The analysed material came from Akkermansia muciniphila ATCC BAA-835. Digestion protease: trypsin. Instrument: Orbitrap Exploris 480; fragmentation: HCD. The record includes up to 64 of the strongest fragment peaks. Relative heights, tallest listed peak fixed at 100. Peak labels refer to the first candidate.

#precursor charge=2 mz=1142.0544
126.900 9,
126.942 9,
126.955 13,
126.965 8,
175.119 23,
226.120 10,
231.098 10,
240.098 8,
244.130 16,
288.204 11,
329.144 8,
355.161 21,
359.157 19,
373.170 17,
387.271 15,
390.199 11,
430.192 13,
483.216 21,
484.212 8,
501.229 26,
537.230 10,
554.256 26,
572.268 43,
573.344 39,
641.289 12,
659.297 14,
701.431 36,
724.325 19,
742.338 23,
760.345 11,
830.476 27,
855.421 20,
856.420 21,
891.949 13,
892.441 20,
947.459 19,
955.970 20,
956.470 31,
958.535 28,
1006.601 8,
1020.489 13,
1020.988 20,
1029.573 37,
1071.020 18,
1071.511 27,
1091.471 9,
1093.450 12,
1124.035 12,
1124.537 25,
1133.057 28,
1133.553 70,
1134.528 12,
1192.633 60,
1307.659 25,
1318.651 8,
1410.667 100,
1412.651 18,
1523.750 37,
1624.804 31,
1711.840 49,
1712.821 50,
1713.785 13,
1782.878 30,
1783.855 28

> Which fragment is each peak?
| m/z | ion |
|---|---|
| 175.12 | y1+ |
| 288.20 | y2+ |
| 387.27 | y3+ |
| 573.34 | y5+ |
| 701.43 | y6+ |
| 830.48 | y7+ |
| 958.54 | y8+ |
| 1029.57 | y9+ |
| 1192.63 | y10+ |
| 1307.66 | y11+ |
| 1410.67 | y12+ |
| 1523.75 | y13+ |
| 1624.80 | y14+ |
| 1711.84 | y15+ |
| 856.42 | y15++ |
| 1782.88 | y16+ |
| 891.95 | y16++ |
| 955.97 | y17++ |
| 1020.49 | y18++ |
| 1071.02 | y19++ |
| 244.13 | b3+ |
| 373.17 | b4+ |
| 501.23 | b5+ |
| 572.27 | b6+ |
| 659.30 | b7+ |
| 760.35 | b8+ |
| 1091.47 | b11+ |
| 947.46 | y17-NH3++ |
| 226.12 | b3-H2O+ |
| 355.16 | b4-H2O+ |
| 483.22 | b5-H2O+ |
| 484.21 | b5-NH3+ |
| 554.26 | b6-H2O+ |
| 641.29 | b7-H2O+ |
| 742.34 | b8-H2O+ |
| 855.42 | b9-H2O+ |
| 1133.06 | precursor-H2O++ |
| 1133.55 | precursor-NH3++ |
| 231.10 | internal TE |
| 329.14 | internal EQA |
| 359.16 | internal TEQ |
| 430.19 | internal ATEQ |
| 956.47 | y17++ isotope |
| 1020.99 | y18++ isotope |

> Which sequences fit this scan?
AATEQASTICDYAQEKGEVIR
Conf.: 0.99

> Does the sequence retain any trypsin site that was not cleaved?
Yes, 1; the enzyme did not cut after K16.

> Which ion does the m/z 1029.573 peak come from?
The m/z 1029.573 peak is y9+, meaning the last 9 residues (AQEKGEVIR), charge 1+.

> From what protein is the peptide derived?
DUF883 domain-containing protein (Amuc_0162, B2ULW2), residues 49 to 69.